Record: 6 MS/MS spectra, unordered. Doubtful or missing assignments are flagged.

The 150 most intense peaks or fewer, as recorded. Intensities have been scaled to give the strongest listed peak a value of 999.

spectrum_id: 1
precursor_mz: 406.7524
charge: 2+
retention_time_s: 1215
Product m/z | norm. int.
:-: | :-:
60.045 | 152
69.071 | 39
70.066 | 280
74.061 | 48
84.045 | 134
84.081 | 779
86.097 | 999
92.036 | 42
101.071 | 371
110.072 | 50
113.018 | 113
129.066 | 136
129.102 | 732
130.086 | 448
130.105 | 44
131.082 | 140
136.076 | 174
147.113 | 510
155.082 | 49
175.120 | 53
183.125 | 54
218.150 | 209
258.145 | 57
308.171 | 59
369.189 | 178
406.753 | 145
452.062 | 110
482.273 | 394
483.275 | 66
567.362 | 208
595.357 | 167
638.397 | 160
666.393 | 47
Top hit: (+26)-RGEIIAK
Confidence in the match: 0.80
Observed mass: 811.490 Da
Peaks accounted for: 84.045 Imm-E-18; 84.081 Imm-K-17; 86.097 Imm-L/I; 129.102 y1-18; 130.086 y1-17; 130.105 y1-18+i; 147.113 y1; 183.125 b1; 218.150 y2; 369.189 b3; 406.753 p(2+); 482.273 b4; 483.275 b4+i; 567.362 a5; 595.357 b5; 638.397 a6; 666.393 b6

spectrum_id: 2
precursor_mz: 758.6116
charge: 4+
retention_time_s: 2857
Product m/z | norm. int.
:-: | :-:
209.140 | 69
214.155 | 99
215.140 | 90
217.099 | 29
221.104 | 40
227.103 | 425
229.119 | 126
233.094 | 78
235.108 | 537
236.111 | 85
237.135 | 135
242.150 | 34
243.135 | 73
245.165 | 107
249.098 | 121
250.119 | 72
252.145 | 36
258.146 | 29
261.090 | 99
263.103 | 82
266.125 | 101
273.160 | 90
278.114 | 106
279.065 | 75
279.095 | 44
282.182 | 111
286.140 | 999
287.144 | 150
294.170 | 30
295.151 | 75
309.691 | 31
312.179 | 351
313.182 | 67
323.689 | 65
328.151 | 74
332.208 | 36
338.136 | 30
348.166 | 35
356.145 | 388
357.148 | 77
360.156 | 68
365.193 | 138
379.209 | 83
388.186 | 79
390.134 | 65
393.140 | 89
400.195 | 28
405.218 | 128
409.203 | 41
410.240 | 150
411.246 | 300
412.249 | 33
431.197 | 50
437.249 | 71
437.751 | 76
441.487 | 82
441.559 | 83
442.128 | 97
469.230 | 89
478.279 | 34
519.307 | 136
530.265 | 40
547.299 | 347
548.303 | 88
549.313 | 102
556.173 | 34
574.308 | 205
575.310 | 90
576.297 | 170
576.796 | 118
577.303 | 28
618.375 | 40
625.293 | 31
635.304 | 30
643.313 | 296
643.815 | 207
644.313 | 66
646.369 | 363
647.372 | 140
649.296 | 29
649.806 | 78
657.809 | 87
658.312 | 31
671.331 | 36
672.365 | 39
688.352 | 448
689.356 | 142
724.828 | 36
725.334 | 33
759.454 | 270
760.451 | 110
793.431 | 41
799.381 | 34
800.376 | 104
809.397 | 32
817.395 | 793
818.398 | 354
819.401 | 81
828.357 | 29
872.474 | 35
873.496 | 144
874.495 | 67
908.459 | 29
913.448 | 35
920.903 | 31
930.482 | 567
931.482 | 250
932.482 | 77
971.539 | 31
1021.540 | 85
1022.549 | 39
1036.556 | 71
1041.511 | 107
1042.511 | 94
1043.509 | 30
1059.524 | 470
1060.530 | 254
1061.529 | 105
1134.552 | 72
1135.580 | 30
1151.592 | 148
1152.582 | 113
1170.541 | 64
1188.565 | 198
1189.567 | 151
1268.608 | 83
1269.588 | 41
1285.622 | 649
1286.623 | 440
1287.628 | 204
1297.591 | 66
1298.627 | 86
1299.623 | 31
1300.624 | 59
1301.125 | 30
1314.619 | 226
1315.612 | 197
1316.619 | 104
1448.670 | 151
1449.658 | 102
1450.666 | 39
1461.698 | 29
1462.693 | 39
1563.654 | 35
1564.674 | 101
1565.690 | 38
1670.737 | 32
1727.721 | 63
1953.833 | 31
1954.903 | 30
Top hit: GLDFPAIQHVINYDM(diox)PEEIENYVHR
Confidence in the match: 0.90
Backbone bonds with an ion: 13 of 24
From protein: Probable ATP-dependent RNA helicase DDX41 (DDX41, Q9UJV9)
Protein positions: 495-519
Observed mass: 3030.417 Da
Stretches of unproven order: G1-D3, F4-P5, A6-I11, N12-D14, H24-R25
Peaks accounted for: 209.140 int. HV-28; 214.155 int. IQ-28; 215.140 int. EI-28; 227.103 int. PE; 229.119 int. LD; 233.094 int. M(diox)P-28; 235.108 int. DF-28; 236.111 int. DF-28+i; 237.135 int. HV; 242.150 int. IQ; 243.135 int. EI; 250.119 int. NY-28; 258.146 a3; 261.090 int. M(diox)P; 263.103 int. DF; 266.125 int. QH; 278.114 int. NY; 279.065 int. DM(diox); 282.182 int. PAI; 286.140 b3; 287.144 b3+i; 294.170 y2-18; 295.151 y2-17; 312.179 y2; 313.182 y2+i; 338.136 int. PEE-18; 356.145 int. PEE; 357.148 int. PEE+i; 360.156 int. DFP; 365.193 int. QHV; 379.209 int. IQH; 390.134 int. M(diox)PE; 393.140 int. NYD; 400.195 y6-18(2+); 409.203 y6(2+); 410.240 int. PAIQ; 411.246 y3; 412.249 y3+i; 442.128 int. YDM(diox); 469.230 int. PEEI; 478.279 int. IQHV; 530.265 b5; 547.299 int. PAIQH; 548.303 int. PAIQH+i; 556.173 int. NYDM(diox); 574.308 y4; 575.310 y4+i; 643.313 y10(2+); 643.815 y10(2+)+i; 644.313 y10(2+)+2i; 646.369 int. PAIQHV; 647.372 int. PAIQHV+i; 671.331 y5-17; 688.352 y5; 689.356 y5+i; 724.828 y11(2+); 725.334 y11(2+)+i; 799.381 y6-18; 800.376 y6-17; 817.395 y6; 818.398 y6+i; 819.401 y6+2i; 913.448 y7-17; 920.903 y14(2+); 930.482 y7; 931.482 y7+i; 932.482 y7+2i; 1041.511 y8-18; 1042.511 y8-18+i; 1043.509 y8-18+2i; 1059.524 y8; 1060.530 y8+i; 1061.529 y8+2i; 1188.565 y9; 1189.567 y9+i; 1285.622 y10; 1286.623 y10+i; 1287.628 y10+2i; 1954.903 b17-18

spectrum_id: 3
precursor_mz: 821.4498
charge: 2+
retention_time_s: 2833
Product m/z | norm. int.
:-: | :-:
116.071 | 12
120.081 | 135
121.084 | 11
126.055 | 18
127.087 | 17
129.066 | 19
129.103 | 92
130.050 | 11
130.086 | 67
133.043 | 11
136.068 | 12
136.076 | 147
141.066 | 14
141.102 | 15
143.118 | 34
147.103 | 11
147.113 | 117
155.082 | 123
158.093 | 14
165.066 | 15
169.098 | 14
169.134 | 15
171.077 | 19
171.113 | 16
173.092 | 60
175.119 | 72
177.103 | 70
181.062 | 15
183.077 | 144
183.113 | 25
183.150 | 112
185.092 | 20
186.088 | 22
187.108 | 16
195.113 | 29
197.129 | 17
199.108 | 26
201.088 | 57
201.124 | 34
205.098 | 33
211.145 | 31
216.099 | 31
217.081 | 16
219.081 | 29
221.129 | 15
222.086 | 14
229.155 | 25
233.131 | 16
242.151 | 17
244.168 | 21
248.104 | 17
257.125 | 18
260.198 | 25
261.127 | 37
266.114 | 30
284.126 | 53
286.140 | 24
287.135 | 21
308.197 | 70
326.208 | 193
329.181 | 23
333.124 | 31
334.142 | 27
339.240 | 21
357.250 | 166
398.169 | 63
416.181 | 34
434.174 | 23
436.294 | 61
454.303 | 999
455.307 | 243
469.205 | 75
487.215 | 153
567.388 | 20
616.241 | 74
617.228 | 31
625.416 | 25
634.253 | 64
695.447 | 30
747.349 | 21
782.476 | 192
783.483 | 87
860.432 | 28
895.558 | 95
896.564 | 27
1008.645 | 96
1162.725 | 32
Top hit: (ac)-ASTNAM(ox)LISAGLPPLK
Confidence in the match: 0.85
Backbone bonds with an ion: 12 of 15
From protein: ATP-dependent RNA helicase DHX15 (DHX15, O43143)
Protein positions: 63-78
Observed mass: 1640.885 Da
Stretches of unproven order: A1-S2, T3-N4, A10-G11
Peaks accounted for: 129.066 int. AG; 129.103 y1-18; 130.086 y1-17; 143.118 int. GL-28; 147.113 y1; 158.093 int. NA-28; 171.113 int. GL; 173.092 a2; 183.077 b2-18; 183.113 int. IS-18; 183.150 int. LP-28; 186.088 int. NA; 195.113 int. PP; 201.088 b2; 201.124 int. IS; 211.145 int. LP; 216.099 int. TN; 219.081 int. AM(ox); 233.131 int. M(ox)L-28; 242.151 int. AGL; 260.198 y2; 261.127 int. M(ox)L; 284.126 b3-18; 287.135 int. TNA; 308.197 int. LPP; 329.181 int. ISAG; 333.124 int. NAM(ox); 339.240 y3-18; 357.250 y3; 398.169 b4-18; 416.181 b4; 434.174 int. TNAM(ox); 436.294 y4-18; 454.303 y4; 455.307 y4+i; 469.205 b5-18; 487.215 b5; 567.388 y5; 616.241 b6-18; 617.228 b6-17; 634.253 b6; 695.447 y7; 747.349 b7; 782.476 y8; 783.483 y8+i; 860.432 b8; 895.558 y9; 896.564 y9+i; 1008.645 y10; 1162.725 y12-64

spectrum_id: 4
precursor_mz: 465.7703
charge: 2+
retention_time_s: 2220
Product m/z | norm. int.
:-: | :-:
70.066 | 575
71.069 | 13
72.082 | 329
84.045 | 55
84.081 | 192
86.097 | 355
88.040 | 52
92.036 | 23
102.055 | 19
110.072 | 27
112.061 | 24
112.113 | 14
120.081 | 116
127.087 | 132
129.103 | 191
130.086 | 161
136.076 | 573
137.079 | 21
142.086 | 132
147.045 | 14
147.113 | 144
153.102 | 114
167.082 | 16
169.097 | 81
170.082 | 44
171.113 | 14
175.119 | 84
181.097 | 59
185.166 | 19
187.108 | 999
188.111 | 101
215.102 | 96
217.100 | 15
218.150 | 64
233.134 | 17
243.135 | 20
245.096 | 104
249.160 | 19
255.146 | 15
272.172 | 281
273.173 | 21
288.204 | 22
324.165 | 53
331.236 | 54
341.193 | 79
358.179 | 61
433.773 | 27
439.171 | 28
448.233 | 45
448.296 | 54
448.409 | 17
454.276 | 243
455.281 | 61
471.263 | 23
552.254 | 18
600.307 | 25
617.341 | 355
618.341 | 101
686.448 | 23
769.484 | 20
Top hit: PM(ox)LLELAK
Confidence in the match: 0.80
Observed mass: 929.526 Da
Peaks accounted for: 70.066 Imm-P; 71.069 Imm-P+i; 84.045 Imm-E-18; 84.081 Imm-K-17; 86.097 Imm-L/I; 102.055 Imm-E; 129.103 y1-18; 130.086 y1-17; 147.113 y1; 181.097 b2-64; 217.100 a2; 218.150 y2; 245.096 b2; 331.236 y3; 358.179 b3; 433.773 p-64(2+); 471.263 b4; 600.307 b5; 686.448 y6; 769.484 y7-64

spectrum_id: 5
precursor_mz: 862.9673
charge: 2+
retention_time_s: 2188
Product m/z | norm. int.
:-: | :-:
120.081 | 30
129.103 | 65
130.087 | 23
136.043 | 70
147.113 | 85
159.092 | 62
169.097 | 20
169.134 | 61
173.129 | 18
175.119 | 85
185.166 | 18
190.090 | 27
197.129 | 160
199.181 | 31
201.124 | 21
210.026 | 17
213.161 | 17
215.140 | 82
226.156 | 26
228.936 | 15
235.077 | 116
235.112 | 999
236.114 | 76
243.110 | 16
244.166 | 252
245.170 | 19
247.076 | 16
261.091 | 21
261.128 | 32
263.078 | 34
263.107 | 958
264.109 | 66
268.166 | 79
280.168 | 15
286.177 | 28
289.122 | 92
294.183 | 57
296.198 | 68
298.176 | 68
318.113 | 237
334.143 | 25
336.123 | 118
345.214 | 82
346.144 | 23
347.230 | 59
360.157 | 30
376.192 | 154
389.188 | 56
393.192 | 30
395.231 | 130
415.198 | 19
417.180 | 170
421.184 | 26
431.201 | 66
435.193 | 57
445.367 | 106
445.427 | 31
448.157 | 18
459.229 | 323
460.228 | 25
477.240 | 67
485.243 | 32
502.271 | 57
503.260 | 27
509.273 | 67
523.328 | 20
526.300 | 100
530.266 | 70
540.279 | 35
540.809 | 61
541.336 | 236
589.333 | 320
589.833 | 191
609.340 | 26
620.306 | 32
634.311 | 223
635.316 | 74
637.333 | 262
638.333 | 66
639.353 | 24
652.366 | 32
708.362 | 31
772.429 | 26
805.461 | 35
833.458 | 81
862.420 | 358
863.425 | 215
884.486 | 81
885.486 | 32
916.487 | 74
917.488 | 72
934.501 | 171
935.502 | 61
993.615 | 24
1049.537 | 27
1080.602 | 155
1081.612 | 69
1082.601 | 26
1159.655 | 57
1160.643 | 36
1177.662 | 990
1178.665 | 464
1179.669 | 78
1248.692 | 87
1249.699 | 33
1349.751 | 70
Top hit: M(diox)VITAPPVTNQPVTPK
Confidence in the match: 0.85
Backbone bonds with an ion: 10 of 15
From protein: Transcription initiation factor TFIID subunit 8 (TAF8, Q7Z7C8)
Protein positions: 117-132
Observed mass: 1723.920 Da
Stretches of unproven order: M1-V2, P7-V8, T9-Q11, P12-V13
Peaks accounted for: 129.103 y1-18; 130.087 y1-17; 136.043 a1; 147.113 y1; 169.097 int. AP; 169.134 int. PV-28; 173.129 int. VT-28; 185.166 int. VI-28; 197.129 int. PV; 201.124 int. VT; 213.161 int. VI; 215.140 int. IT; 226.156 y2-18; 235.112 a2; 236.114 a2+i; 243.110 int. NQ; 244.166 y2; 245.170 y2+i; 263.107 b2; 264.109 b2+i; 268.166 int. ITA-18; 280.168 int. PVT-18; 286.177 int. ITA; 294.183 int. PPV; 298.176 int. PVT; 345.214 y3; 376.192 b3; 395.231 int. PPVT; 459.229 b4-18; 460.228 b4-18+i; 477.240 b4; 509.273 int. PPVTN; 523.328 y5-18; 530.266 b5-18; 540.279 int. PVTNQ; 540.809 y10(2+); 541.336 y5; 589.333 y11(2+); 589.833 y11(2+)+i; 637.333 int. PPVTNQ; 638.333 int. PPVTNQ+i; 652.366 y6-17; 884.486 y8; 885.486 y8+i; 1080.602 y10; 1081.612 y10+i; 1159.655 y11-18; 1160.643 y11-17; 1177.662 y11; 1178.665 y11+i; 1179.669 y11+2i; 1248.692 y12; 1249.699 y12+i; 1349.751 y13

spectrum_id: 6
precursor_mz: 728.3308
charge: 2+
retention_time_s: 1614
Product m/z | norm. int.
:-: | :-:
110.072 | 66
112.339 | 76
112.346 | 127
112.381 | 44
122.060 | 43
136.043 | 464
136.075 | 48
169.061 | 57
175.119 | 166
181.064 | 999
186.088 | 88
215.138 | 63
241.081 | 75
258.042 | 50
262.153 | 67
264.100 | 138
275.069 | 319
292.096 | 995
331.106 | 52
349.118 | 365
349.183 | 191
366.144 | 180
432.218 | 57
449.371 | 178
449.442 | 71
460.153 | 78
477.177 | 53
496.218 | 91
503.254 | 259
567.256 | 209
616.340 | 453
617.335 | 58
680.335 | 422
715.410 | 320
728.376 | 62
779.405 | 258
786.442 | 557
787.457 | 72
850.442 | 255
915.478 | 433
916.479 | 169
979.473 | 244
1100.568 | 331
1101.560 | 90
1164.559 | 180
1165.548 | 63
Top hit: M(diox)QGQEAVLAM(ox)SSR
Confidence in the match: 0.85
Backbone bonds with an ion: 11 of 12
From protein: Splicing factor 3B subunit 3 (SF3B3, Q15393)
Protein positions: 706-718
Observed mass: 1454.647 Da
Stretches of unproven order: M1-Q2
Peaks accounted for: 136.043 a1; 175.119 y1; 186.088 int. QG; 262.153 y2; 264.100 a2; 275.069 b2-17; 292.096 b2; 331.106 b3-18; 349.118 b3; 349.183 y3; 432.218 y4-64; 460.153 b4-17; 477.177 b4; 496.218 y4; 503.254 y5-64; 567.256 y5; 616.340 y6-64; 680.335 y6; 715.410 y7-64; 779.405 y7; 786.442 y8-64; 850.442 y8; 979.473 y9; 1100.568 y11-64; 1164.559 y11

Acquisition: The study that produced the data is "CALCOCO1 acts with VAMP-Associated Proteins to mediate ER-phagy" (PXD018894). Biological source: Homo sapiens. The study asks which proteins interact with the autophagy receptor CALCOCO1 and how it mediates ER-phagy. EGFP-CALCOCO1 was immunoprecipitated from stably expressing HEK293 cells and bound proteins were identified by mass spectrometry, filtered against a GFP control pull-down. Experimental condition: strain: Flp-In T-REx HEK293; material: cell lysate; genotype: stable expression of EGFP-CALCOCO1; treatment: bait: EGFP-CALCOCO1; extract: GFP immunoprecipitate. The digestion used trypsin. Precursors were fragmented using HCD; instrument: Q Exactive.